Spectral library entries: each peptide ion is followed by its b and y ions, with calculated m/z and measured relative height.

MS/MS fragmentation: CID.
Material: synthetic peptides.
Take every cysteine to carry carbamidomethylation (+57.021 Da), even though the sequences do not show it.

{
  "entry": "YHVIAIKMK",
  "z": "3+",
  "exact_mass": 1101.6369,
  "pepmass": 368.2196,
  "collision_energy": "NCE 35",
  "peaks": {"147.113": [1300, "y1"],"203.628": [300, "y3++"],"257.145": [300, "b4++"],"260.170": [2200, "y4++"],"278.153": [3000, "y2"],"292.663": [300, "b5++"],"295.688": [900, "y5++"],"301.130": [7300, "b2"],"349.205": [500, "b6++"],"352.230": [1300, "y6++"],"400.198": [2100, "b3"],"401.765": [9102, "y7++"],"406.248": [4099, "y3"],"413.253": [200, "b7++"],"470.294": [10000, "y8++"],"478.773": [1200, "b8++"],"513.282": [2200, "b4"],"519.332": [3000, "y4"],"584.319": [3799, "b5"],"590.369": [5801, "y5"],"697.403": [1300, "b6"],"703.453": [1300, "y6"],"802.522": [200, "y7"],"825.498": [200, "b7"]}
}

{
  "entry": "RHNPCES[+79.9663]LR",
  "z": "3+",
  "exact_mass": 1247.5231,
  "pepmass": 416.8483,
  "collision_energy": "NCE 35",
  "peaks": {"147.587": [300, "b2++"],"175.119": [700, "y1"],"204.609": [2000, "b3++"],"253.135": [400, "b4++"],"288.203": [5498, "y2"],"294.167": [2600, "b2"],"333.150": [1500, "b5++"],"372.641": [10000, "y5++"],"397.672": [900, "b6++"],"408.210": [7500, "b3"],"421.167": [900, "y6++"],"455.201": [500, "y3"],"478.189": [1300, "y7++"],"481.171": [600, "b7++"],"505.263": [100, "b4"],"546.718": [400, "y8++"],"584.244": [800, "y4"],"665.294": [100, "b5"],"744.275": [400, "y5"],"841.327": [900, "y6"]}
}

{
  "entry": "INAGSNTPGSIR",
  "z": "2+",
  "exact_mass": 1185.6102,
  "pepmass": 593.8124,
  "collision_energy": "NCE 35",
  "peaks": {"175.119": [100, "y1"],"288.203": [500, "y2"],"299.171": [1200, "b3"],"375.235": [300, "y3"],"443.225": [300, "b5"],"444.730": [200, "y9++"],"480.249": [600, "y10++"],"529.309": [10000, "y5"],"537.270": [1600, "y11++"],"557.268": [600, "b6"],"630.357": [2300, "y6"],"658.315": [1300, "b7"],"744.400": [2500, "y7"],"831.432": [1801, "y8"],"888.453": [4199, "y9"],"899.422": [200, "b10"],"959.490": [5498, "y10"],"1012.506": [300, "b11"],"1073.533": [200, "y11"]}
}

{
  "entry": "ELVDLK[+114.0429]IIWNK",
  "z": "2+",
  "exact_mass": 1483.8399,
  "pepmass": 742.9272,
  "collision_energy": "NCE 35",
  "peaks": {"243.134": [1200, "b2"],"261.156": [2300, "y2"],"342.202": [700, "b3"],"447.235": [10000, "y3"],"457.229": [600, "b4"],"458.274": [200, "y6++"],"514.816": [1100, "y7++"],"519.813": [200, "b8++"],"560.319": [7202, "y4"],"570.313": [1801, "b5"],"572.330": [2300, "y8++"],"612.853": [700, "b9++"],"621.864": [5000, "y9++"],"669.874": [400, "b10++"],"673.403": [5298, "y5"],"678.406": [800, "y10++"],"812.451": [1600, "b6"],"915.541": [4700, "y6"],"925.535": [2700, "b7"],"1028.625": [1899, "y7"],"1038.619": [5298, "b8"],"1143.652": [4900, "y8"],"1224.699": [2700, "b9"],"1242.720": [1000, "y9"],"1338.742": [1100, "b10"]}
}

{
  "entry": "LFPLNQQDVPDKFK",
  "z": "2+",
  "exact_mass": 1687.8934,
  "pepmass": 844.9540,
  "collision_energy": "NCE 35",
  "peaks": {"294.181": [100, "y2"],"422.276": [300, "y3"],"609.809": [200, "y10++"],"634.356": [1600, "y5"],"698.367": [100, "b12++"],"714.878": [10000, "y12++"],"733.424": [1000, "y6"],"788.412": [500, "y13++"],"956.484": [400, "b8"],"976.510": [200, "y8"],"1055.552": [600, "b9"],"1104.568": [200, "y9"],"1218.611": [400, "y10"],"1267.632": [100, "b11"],"1428.748": [400, "y12"]}
}

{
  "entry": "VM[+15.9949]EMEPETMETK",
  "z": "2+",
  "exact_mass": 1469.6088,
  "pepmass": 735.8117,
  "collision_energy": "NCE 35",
  "peaks": {"247.111": [800, "b2"],"248.160": [300, "y2"],"376.154": [1400, "b3"],"377.203": [500, "y3"],"507.194": [1300, "b4"],"508.244": [600, "y4"],"609.291": [700, "y5"],"636.237": [3799, "b5"],"686.277": [1400, "y11++"],"835.387": [10000, "y7"],"862.332": [300, "b7"],"963.380": [400, "b8"],"964.429": [3501, "y8"],"1094.420": [500, "b9"],"1095.470": [2100, "y9"],"1223.463": [500, "b10"],"1224.512": [5098, "y10"],"1324.510": [200, "b11"]}
}

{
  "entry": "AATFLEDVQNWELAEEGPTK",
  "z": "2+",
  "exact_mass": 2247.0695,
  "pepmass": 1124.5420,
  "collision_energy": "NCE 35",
  "peaks": {"345.213": [200, "y3"],"402.235": [2600, "y4"],"504.282": [400, "b5"],"531.277": [1700, "y5"],"580.285": [100, "y10++"],"633.324": [600, "b6"],"660.320": [4700, "y6"],"701.336": [400, "y12++"],"731.357": [6099, "y7"],"748.351": [1300, "b7"],"808.384": [100, "y14++"],"844.441": [5298, "y8"],"847.420": [4199, "b8"],"872.905": [100, "y15++"],"929.447": [400, "y16++"],"973.484": [5400, "y9"],"975.478": [2200, "b9"],"1002.981": [900, "y17++"],"1053.505": [2100, "y18++"],"1089.023": [800, "y19++"],"1089.521": [2000, "b10"],"1159.563": [4900, "y10"],"1273.606": [8198, "y11"],"1275.600": [3101, "b11"],"1401.664": [10000, "y12"],"1404.643": [2300, "b12"],"1500.733": [3301, "y13"],"1517.727": [2900, "b13"],"1588.764": [2900, "b14"],"1615.760": [4199, "y14"],"1717.807": [2100, "b15"],"1744.802": [2800, "y15"],"1846.849": [2400, "b16"],"1857.886": [700, "y16"],"1903.871": [700, "b17"]}
}

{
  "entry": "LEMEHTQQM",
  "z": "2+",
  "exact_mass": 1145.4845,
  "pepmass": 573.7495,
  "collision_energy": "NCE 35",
  "peaks": {"243.134": [1300, "b2"],"278.117": [800, "y2"],"322.645": [100, "y5++"],"371.165": [100, "b6++"],"374.174": [200, "b3"],"406.175": [200, "y3"],"435.195": [900, "b7++"],"452.686": [500, "y7++"],"499.224": [10000, "b8++"],"503.217": [400, "b4"],"507.223": [300, "y4"],"517.208": [500, "y8++"],"640.276": [500, "b5"],"644.282": [600, "y5"],"741.324": [600, "b6"],"773.325": [400, "y6"],"869.382": [3201, "b7"],"904.365": [2400, "y7"],"997.441": [1500, "b8"]}
}

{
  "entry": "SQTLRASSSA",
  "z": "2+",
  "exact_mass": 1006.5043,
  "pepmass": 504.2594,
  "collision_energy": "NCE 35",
  "peaks": {"177.087": [1190, "y2"],"216.098": [3809, "b2"],"264.119": [1428, "y3"],"317.146": [952, "b3"],"351.151": [476, "y4"],"416.220": [714, "b8++"],"422.188": [952, "y5"],"430.230": [476, "b4"],"459.736": [4524, "b9++"],"578.289": [1904, "y6"],"586.331": [1666, "b5"],"657.368": [1666, "b6"],"691.373": [2380, "y7"],"744.400": [4761, "b7"],"792.421": [10000, "y8"],"831.432": [3333, "b8"]}
}

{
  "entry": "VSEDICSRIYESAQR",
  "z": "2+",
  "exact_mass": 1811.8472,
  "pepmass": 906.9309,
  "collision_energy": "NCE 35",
  "peaks": {"374.215": [200, "y3"],"431.177": [200, "b4"],"461.247": [2700, "y4"],"474.216": [100, "b8++"],"511.773": [100, "y8++"],"544.261": [200, "b5"],"555.289": [500, "y9++"],"590.289": [500, "y5"],"612.290": [100, "b10++"],"635.304": [300, "y10++"],"676.811": [200, "b11++"],"691.846": [10000, "y11++"],"704.292": [200, "b6"],"720.327": [300, "b12++"],"749.359": [3401, "y12++"],"753.353": [1200, "y6"],"755.846": [400, "b13++"],"791.324": [300, "b7"],"813.881": [300, "y13++"],"819.875": [100, "b14++"],"857.397": [400, "y14++"],"866.437": [2100, "y7"],"947.425": [800, "b8"],"1022.538": [100, "y8"],"1060.509": [500, "b9"],"1223.573": [600, "b10"],"1352.615": [2400, "b11"],"1439.647": [300, "b12"],"1510.684": [400, "b13"],"1638.743": [800, "b14"]}
}